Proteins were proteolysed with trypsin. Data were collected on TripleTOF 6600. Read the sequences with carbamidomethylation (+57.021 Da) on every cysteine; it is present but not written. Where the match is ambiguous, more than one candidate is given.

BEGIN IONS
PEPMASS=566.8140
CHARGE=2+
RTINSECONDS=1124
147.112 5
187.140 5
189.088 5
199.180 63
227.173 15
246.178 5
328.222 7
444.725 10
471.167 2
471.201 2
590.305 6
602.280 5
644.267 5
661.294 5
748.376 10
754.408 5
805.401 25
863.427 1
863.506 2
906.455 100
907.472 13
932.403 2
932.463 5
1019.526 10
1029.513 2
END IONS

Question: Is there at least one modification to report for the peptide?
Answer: No, none.

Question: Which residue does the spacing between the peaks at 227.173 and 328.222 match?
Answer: Delta = 101.049; match: threonine (T) (residue mass 101.048).

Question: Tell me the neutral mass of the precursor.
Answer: From (m/z − 1.00728) × 2 we get 1131.613 Da.

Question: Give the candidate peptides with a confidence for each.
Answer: LITGSADQTVK
Confidence: almost certain, 99%

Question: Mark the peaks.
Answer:
* 906.455 = y(9)
* 199.180 = a(2)
* 805.401 = y(8)
* 227.173 = b(2)
* 444.725 = y(9)-18(2+)
* 748.376 = y(7)
* 1019.526 = y(10)
* 328.222 = b(3)
* 590.305 = y(5)
* 147.112 = y(1)
* 246.178 = y(2)

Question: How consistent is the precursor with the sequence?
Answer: The error is -0.1 ppm relative to the theoretical m/z of 566.8141.

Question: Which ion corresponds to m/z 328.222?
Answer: m/z 328.222 is labelled b(3), which refers to the first 3 residues (LIT), charge 1+.

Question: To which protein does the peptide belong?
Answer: Eukaryotic translation initiation factor 3 subunit I (LOC101509158, A0A1S2XQI4), residues 67 to 77.